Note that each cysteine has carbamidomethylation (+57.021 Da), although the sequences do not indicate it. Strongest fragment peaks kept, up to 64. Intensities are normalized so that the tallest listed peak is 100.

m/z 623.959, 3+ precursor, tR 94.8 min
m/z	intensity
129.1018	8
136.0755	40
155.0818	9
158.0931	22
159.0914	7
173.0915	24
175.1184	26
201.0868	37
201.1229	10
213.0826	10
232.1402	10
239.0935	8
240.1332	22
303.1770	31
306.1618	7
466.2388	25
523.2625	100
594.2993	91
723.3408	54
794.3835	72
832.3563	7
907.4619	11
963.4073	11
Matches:
- GSLSETAADMLAEAGYAGR (0.99)
Mods: none; Molecular formula: C77H124N22O30S; Share of listed intensity explained: 92%; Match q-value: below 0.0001; From protein: ATP phosphoribosyltransferase (hisG, A0AAJ5VED9); Location: 10-28
Assignments: 523.26 y5; 594.30 y6; 794.38 y8; 723.34 y7; 136.08 imm. Y; 201.09 internal-AE; 303.18 y3; 175.12 y1; 466.24 y4; 173.09 internal-TA; 240.13 b3-H2O; 158.09 y1-NH3; 963.41 b10; 907.46 y9; 232.14 y2; 201.12 internal-SL; 155.08 internal-TA-H2O

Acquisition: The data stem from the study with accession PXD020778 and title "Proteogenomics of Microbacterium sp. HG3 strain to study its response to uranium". The sample was obtained from Microbacterium sp. Proteolytic enzyme: trypsin. Acquisition instrument: Q Exactive HF.